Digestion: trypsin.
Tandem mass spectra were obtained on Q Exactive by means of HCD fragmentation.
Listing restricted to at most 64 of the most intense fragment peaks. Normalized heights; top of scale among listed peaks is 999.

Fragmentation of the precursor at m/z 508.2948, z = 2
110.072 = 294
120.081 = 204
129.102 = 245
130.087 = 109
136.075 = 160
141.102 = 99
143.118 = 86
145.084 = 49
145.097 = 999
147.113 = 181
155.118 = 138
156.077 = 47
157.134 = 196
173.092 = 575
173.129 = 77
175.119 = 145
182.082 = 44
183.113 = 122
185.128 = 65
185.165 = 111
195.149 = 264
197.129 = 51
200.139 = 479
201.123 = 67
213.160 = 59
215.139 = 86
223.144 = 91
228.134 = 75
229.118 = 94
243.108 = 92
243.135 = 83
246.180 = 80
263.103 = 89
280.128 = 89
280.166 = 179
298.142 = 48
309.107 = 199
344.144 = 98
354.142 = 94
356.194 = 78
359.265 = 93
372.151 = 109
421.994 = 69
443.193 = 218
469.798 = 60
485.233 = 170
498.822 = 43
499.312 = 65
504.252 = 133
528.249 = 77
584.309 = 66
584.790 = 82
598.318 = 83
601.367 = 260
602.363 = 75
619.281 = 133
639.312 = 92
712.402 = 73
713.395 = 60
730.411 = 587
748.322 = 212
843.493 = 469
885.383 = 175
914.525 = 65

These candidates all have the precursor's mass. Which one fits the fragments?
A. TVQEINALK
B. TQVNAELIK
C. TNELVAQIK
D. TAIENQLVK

Final answer: D, TAIENQLVK.

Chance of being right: 99%
Fragment annotation:
ion	m/z
y(1)	147.11
y(2)	246.18
y(3)	359.27
y(5)	601.37
y(6)	730.41
y(7)	843.49
y(8)	914.53
b(2)	173.09
y(1)-H2O	129.10
y(1)-NH3	130.09
y(6)-H2O	712.40
b(6)-H2O	639.31
a(2)	145.10
internal ENQ-H2O	354.14
internal NQL	356.19
internal ENQ	372.15
internal IENQ	485.23